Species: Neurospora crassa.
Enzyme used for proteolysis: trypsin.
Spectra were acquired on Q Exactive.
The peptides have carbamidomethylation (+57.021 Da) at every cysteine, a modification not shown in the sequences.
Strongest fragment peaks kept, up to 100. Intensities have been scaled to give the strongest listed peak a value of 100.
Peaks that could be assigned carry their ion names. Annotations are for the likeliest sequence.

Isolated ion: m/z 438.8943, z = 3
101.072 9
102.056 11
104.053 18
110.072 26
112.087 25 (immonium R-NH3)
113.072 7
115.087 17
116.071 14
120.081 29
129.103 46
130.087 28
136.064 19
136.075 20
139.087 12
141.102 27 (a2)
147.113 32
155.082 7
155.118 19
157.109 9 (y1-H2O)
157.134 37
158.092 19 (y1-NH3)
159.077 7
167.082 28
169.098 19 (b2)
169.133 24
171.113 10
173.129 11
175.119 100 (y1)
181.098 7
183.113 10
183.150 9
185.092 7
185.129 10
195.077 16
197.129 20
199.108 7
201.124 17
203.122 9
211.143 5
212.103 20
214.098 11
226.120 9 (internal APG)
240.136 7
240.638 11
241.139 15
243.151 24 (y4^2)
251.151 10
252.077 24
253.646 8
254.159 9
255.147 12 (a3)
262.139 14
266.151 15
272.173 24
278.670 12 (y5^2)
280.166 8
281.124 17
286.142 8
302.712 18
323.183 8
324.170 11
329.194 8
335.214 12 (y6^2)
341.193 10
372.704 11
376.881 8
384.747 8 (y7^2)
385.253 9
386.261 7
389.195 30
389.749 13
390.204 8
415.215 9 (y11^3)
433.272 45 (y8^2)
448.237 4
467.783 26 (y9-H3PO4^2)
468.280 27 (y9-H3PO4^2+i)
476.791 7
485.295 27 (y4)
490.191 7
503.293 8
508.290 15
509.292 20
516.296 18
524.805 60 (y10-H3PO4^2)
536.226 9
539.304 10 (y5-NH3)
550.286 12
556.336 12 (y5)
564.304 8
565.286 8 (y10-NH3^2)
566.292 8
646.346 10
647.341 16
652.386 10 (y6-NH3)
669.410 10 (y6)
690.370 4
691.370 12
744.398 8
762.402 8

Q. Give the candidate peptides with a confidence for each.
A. APNS(ph)PVLAPGRR - secure